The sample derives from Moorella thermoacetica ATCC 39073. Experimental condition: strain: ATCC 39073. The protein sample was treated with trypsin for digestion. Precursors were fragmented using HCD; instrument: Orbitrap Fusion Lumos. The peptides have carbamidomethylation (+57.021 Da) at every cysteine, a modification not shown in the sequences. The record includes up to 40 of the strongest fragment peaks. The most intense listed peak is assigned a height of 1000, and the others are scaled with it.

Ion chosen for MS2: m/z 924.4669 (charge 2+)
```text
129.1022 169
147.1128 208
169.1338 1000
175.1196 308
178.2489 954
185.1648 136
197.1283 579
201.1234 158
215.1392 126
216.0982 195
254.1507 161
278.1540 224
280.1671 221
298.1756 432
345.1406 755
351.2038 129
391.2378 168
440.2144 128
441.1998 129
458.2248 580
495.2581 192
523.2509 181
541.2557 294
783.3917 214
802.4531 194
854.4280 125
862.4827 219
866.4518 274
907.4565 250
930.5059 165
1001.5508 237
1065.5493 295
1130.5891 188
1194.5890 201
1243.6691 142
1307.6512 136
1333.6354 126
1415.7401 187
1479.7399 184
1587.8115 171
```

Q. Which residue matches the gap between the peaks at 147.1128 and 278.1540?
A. Taking the difference yields 131.0412, in agreement with methionine (M), residue mass 131.0405.

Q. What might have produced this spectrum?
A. PVTAGDLEAQGSM[Oxidation]ALLMK - 99%

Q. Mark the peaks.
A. y(1)-H2O (129.10), y(1) (147.11), a(2) (169.13), b(2) (197.13), VT internal (201.12), y(2) (278.15), b(3)-H2O (280.17), b(3) (298.18), TAGD internal (345.14), b(4)-H2O (351.20), y(3) (391.24), b(6)-H2O (523.25), b(6) (541.26), b(8) (783.39), y(8)-CH4SO (802.45), b(9) (854.43), y(8) (866.45), y(9)-CH4SO (930.51), y(10)-CH4SO (1001.55), y(10) (1065.55), y(11)-CH4SO (1130.59), y(11) (1194.59), y(12)-CH4SO (1243.67), y(14) (1479.74), y(16)-CH4SO (1587.81)

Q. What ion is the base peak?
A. m/z 169.1338: a(2), the first 2 residues (PV), charge 1+, minus CO.